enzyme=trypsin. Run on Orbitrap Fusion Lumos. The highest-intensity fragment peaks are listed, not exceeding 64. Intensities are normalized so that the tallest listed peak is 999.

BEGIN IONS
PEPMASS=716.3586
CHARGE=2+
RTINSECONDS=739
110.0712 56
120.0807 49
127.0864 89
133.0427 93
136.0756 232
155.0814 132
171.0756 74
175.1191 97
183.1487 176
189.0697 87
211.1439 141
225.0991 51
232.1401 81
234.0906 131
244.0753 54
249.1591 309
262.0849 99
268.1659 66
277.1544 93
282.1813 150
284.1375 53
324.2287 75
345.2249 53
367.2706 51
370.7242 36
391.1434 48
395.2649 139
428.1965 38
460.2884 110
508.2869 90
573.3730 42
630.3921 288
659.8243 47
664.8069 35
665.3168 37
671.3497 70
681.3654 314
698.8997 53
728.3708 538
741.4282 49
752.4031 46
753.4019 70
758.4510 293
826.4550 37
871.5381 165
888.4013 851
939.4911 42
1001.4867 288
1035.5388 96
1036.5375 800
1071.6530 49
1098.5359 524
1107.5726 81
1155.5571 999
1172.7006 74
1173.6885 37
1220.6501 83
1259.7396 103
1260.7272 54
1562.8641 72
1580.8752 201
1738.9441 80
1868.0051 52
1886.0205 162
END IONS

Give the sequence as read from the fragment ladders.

The precursor ion at m/z 716.3586 carries charge 2+, so its neutral mass is 1430.703 Da.

y ions, from the C-terminus, starting at water plus a proton (19.018):
y1 175.1191: +156.1013 = R
y2 232.1401: +57.0210 = G
y3 345.2249: +113.0848 = L/I
y4 508.2869: +163.0620 = Y
y5 671.3497: +163.0628 = Y
y6 728.3708: +57.0211 = G
y7 888.4013: +160.0305 = C(+57.02)
y8 1001.4867: +113.0854 = L/I
y9 1098.5359: +97.0492 = P
y10 1155.5571: +57.0212 = G
From the final y ion to the full peptide (MH+): 276.15 = tentatively L/I + Y, order unknown

Combined: [gap 276.15]GPLC(cam)GYYLGR. These steps give only the mass of each gap. Leu and Ile weigh the same, so both are written L.

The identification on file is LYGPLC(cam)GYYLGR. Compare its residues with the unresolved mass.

- LY: calculated 276.147, observed 276.15
The whole peptide comes to 1430.702 Da, against 1430.703 measured.

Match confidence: 0.99
Annotated peaks:
- y1, 175.1191
- y2, 232.1401
- y3, 345.2249
- y4, 508.2869
- y5, 671.3497
- y6, 728.3708
- y7, 888.4013
- y8, 1001.4867
- y9, 1098.5359
- y10, 1155.5571
- b2, 277.1544
- a2, 249.1591
- int. GP-CO, 127.0864
- int. GP, 155.0814
- int. PL-CO, 183.1487
- int. PL, 211.1439
- int. GPL, 268.1659
- int. GPLC(cam), 428.1965
- imm. C(cam), 133.0427
- imm. Y, 136.0756